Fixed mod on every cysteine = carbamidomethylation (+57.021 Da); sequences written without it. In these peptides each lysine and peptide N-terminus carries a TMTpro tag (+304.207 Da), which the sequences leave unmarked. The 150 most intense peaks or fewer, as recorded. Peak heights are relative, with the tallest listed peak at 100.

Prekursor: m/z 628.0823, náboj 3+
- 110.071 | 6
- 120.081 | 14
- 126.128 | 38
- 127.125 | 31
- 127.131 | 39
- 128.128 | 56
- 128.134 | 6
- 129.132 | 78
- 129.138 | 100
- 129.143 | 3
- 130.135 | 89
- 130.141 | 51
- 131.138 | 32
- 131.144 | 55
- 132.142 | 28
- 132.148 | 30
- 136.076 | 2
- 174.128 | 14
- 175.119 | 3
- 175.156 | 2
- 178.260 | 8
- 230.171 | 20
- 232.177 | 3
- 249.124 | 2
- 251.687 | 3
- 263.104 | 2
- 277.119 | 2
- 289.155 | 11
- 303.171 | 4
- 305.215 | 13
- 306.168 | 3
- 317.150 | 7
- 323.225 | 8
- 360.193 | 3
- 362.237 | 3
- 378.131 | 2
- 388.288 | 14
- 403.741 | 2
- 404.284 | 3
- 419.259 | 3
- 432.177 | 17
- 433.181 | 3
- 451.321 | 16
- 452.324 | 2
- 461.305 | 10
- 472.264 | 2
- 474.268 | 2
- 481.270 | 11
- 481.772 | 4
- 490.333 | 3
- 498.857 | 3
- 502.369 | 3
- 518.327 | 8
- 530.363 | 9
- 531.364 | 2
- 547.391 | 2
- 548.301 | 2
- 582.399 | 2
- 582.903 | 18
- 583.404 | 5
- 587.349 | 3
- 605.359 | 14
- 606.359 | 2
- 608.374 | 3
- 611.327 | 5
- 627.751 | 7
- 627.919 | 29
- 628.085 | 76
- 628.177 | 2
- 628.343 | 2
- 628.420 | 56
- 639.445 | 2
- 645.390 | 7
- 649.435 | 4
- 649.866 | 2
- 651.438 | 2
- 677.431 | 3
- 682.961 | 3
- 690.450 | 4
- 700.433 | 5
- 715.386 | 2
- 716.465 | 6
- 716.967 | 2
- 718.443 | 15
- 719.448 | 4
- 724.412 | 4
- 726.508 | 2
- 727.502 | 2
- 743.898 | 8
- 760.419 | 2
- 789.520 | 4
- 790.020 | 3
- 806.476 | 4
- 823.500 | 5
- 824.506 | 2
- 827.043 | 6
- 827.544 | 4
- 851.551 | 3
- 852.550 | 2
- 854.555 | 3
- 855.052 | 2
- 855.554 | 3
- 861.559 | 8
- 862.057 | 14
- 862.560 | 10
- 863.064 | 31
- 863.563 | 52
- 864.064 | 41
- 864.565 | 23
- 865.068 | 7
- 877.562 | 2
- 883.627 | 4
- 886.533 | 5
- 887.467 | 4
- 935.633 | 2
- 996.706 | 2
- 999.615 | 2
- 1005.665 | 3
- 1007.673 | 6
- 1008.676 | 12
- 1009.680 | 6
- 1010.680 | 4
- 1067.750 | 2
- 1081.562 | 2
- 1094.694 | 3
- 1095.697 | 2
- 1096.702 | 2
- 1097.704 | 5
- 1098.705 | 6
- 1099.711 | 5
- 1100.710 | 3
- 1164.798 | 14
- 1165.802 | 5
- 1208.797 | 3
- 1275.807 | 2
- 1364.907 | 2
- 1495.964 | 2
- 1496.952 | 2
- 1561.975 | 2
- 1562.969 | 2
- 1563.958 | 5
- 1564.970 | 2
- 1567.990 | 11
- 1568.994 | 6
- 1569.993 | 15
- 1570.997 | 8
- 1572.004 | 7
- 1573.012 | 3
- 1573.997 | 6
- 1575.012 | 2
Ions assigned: 451.321 [y1]; 883.627 [y2]; 996.706 [y3]; 498.857 [y3(2+)]; 1067.750 [y4]; 1164.798 [y5]; 582.903 [y5(2+)]; 639.445 [y6(2+)]; 1364.907 [y7]; 682.961 [y7(2+)]; 362.237 [b1]; 419.259 [b2]; 518.327 [b3]; 605.359 [b4]; 718.443 [b5]; 886.533 [b7]; 999.615 [b8]; 716.465 [b9(2+)]; 587.349 [b4-H2O]; 700.433 [b5-H2O]; 490.333 [a3]; 690.450 [a5]; 628.085 [p(3+)]; 305.215 [whole tag]; 126.128 [reporter]; 127.125 [reporter]; 127.131 [reporter]; 128.128 [reporter]; 128.134 [reporter]; 129.132 [reporter]; 129.138 [reporter]; 129.143 [reporter]; 130.135 [reporter]; 130.141 [reporter]; 131.138 [reporter]; 131.144 [reporter]; 132.142 [reporter]; 132.148 [reporter]; 452.324 [y1 iso1]; 583.404 [y5(2+) iso1]; 606.359 [b4 iso1]; 628.420 [p(3+) iso1]; 716.967 [b9(2+) iso1]; 719.448 [b5 iso1]; 1165.802 [y5 iso1]
Likeliest peptide: GGVSLPALKK
Reliability: 0.99
PTMs: only the fixed ones | Formula: C68[13C]21H155N15[15N]6O21 | Precursor mass error: +0.9 ppm | Share of listed intensity explained: 58%

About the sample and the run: The analysed material came from Mus musculus. Recorded for this sample: material: heart. Protein cleavage by trypsin. Instrument used: Orbitrap Fusion Lumos. Fragmentation used: HCD.